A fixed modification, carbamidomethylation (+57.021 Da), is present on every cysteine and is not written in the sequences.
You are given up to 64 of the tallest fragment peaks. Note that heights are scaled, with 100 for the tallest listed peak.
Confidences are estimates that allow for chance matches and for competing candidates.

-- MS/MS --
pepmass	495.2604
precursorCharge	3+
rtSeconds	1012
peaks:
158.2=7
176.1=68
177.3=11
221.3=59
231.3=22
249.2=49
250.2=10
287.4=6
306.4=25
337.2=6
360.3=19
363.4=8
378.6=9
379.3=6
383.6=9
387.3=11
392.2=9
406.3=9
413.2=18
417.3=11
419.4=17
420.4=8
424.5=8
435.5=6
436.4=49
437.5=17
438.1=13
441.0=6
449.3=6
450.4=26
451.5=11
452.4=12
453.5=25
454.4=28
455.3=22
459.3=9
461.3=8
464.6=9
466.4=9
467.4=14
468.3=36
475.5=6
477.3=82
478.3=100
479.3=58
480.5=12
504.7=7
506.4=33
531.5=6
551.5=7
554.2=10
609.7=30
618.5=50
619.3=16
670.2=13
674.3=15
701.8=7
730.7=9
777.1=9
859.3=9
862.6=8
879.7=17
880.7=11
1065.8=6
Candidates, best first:
- FTEVKPFESLMR | very strong, 99%
PTMs: none
Chemical formula: C68H106N16O19S
Theoretical neutral mass: 1482.7541 Da
Precursor error: +3.6 ppm
Share of listed intensity explained: 34%
Cleavages seen: 7 of 11
Residues the ladder does not order: F1-T2, P6-E8, M11-R12
Peak labels: y2 at 306.4 | y3 at 419.4 | y4 at 506.4 | y7 at 879.7 | y8²⁺ at 504.7 | y9²⁺ at 554.2 | y10²⁺ at 618.5 | b2 at 249.2 | b4 at 477.3 | b9 at 1065.8 | y1-NH3 at 158.2 | y7-NH3 at 862.6 | b3-H2O at 360.3 | b4-H2O at 459.3 | a2 at 221.3 | a4 at 449.3 | y7+i at 880.7

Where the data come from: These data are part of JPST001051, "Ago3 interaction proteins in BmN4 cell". Organism: Bombyx mori. Sample conditions: strain: BmN4; material: cell lysate; extract: anti-Ago3 immunoprecipitate. Proteins were proteolysed with trypsin. Instrument: LTQ Orbitrap Velos, CID. Fragment tolerance: 0.5 m/z.